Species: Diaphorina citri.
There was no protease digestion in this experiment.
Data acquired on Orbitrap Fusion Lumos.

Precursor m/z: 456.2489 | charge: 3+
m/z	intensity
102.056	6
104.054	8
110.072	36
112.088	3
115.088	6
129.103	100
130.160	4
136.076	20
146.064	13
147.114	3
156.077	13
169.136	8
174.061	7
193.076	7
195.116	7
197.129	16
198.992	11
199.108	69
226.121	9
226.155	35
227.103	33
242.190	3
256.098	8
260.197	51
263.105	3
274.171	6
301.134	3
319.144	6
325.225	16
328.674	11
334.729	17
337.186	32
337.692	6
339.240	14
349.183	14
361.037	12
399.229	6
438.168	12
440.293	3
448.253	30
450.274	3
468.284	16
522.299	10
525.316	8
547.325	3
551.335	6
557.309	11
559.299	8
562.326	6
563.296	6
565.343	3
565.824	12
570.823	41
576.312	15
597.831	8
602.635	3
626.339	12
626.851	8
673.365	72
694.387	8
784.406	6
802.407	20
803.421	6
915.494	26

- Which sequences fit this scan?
  PEPKIEPQVSRS
Conf.: 0.99
Other candidates: n/a

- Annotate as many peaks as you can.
  m/z 102.06: E immonium
m/z 112.09: R-NH3 immonium
m/z 199.11: a2
m/z 226.12: internal PQ
m/z 226.16: internal PK
m/z 227.10: b2
m/z 328.67: y6-NH3++
m/z 337.19: y6++
m/z 339.24: internal PKI
m/z 349.18: y3
m/z 448.25: y4
m/z 468.28: internal EPKI
m/z 522.30: y9++
m/z 547.33: b5-H2O
m/z 570.82: y10++
m/z 576.31: y5
m/z 626.34: y11-H2O++
m/z 673.37: y6
m/z 802.41: y7
m/z 915.49: y8

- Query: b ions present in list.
  b2.

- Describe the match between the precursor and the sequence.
  The theoretical value, m/z 456.2490, yields a relative error of -0.3 ppm.

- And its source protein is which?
  ATP synthase-coupling factor 6, mitochondrial (LOC103507338, A0A1S3CXW6), residues 95 to 106.